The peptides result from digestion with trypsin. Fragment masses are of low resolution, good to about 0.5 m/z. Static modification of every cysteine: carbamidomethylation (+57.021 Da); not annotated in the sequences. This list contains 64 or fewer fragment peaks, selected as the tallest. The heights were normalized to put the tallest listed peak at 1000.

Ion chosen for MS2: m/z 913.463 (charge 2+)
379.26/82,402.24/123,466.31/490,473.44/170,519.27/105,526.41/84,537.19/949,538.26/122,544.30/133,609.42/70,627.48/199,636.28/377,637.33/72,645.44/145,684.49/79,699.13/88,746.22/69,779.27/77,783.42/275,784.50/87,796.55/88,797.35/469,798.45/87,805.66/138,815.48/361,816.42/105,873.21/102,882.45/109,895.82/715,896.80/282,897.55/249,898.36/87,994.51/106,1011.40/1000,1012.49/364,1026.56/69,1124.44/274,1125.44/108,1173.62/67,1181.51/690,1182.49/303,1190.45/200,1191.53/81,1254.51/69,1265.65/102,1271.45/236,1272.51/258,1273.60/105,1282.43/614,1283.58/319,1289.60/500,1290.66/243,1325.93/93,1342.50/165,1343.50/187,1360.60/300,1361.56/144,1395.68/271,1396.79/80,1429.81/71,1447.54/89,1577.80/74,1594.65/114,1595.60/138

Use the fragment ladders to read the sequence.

Precursor at m/z 913.463 and 2+, hence neutral mass 1824.911 Da.

We read the y series from the C-terminus, starting from water plus a proton (19.018):
y? 379.26: +360.24 = a stretch that the mass alone does not identify
y? 466.31: +87.05 = S
y? 537.19: +70.88 = A
y? 636.28: +99.09 = V
y? 783.42: +147.14 = F
y? 897.55: +114.13 = N
y? 1011.40: +113.85 = N
y? 1124.44: +113.04 = L/I
y? 1181.51: +57.07 = G
y? 1282.43: +100.92 = T
y? 1395.68: +113.25 = L/I
From the last y ion to the whole peptide (MH+): 430.24 = a stretch that the mass alone does not identify

b ladder (N-terminus first), start = proton (1.007):
b? 544.30: +543.29 = a stretch that the mass alone does not identify
b? 645.44: +101.14 = T
b? 815.48: +170.04 = a gap that could be A + V, or G + L/I
b? 1190.45: +374.97 = a stretch that the mass alone does not identify
b? 1289.60: +99.15 = V
b? 1360.60: +71.00 = A
b? 1447.54: +86.94 = S
b? 1594.65: +147.11 = tentatively F, or M(+15.99)
Going from the last b ion to the whole peptide (MH+ minus water): 213.26 = a gap that could be G + R, or N + V

These singly charged ions give only part of the sequence: (430.24 Da)LTGLNNFVAS(147.11 Da)(213.26 Da). L is written for L/I.

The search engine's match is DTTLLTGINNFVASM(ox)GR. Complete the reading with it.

Gap 430.24 -> DTTL (430.206)
Gap 147.11 -> M(ox) (147.035)
Gap 213.26 -> GR (213.123)
Its calculated mass is 1824.904 Da, and the precursor gives 1824.911.

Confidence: 99%
Ion assignments: y3+ at 379.26, y4+ at 466.31, y5-H2O+ at 519.27, b5-H2O+ at 526.41, y5+ at 537.19, y5+ isotope at 538.26, b5+ at 544.30, b6-H2O+ at 627.48, y6+ at 636.28, y6+ isotope at 637.33, b6+ at 645.44, b7-H2O+ at 684.49, y7+ at 783.42, y7+ isotope at 784.50, y15-H2O++ at 796.55, b8-H2O+ at 797.35, b8-H2O+ isotope at 798.45, y15++ at 805.66, b8+ at 815.48, b8+ isotope at 816.42, y8+ at 897.55, y8+ isotope at 898.36, y9+ at 1011.40, y9+ isotope at 1012.49, b10-NH3+ at 1026.56, y10+ at 1124.44, y10+ isotope at 1125.44, b11-NH3+ at 1173.62, y11+ at 1181.51, y11+ isotope at 1182.49, b11+ at 1190.45, b11+ isotope at 1191.53, b12-NH3+ at 1272.51, b12-NH3+ isotope at 1273.60, y12+ at 1282.43, y12+ isotope at 1283.58, b12+ at 1289.60, b12+ isotope at 1290.66, b13-H2O+ at 1342.50, b13-NH3+ at 1343.50, b13+ at 1360.60, b13+ isotope at 1361.56, y13+ at 1395.68, y13+ isotope at 1396.79, b14-H2O+ at 1429.81, b14+ at 1447.54, b15-NH3+ at 1577.80, b15+ at 1594.65, b15+ isotope at 1595.60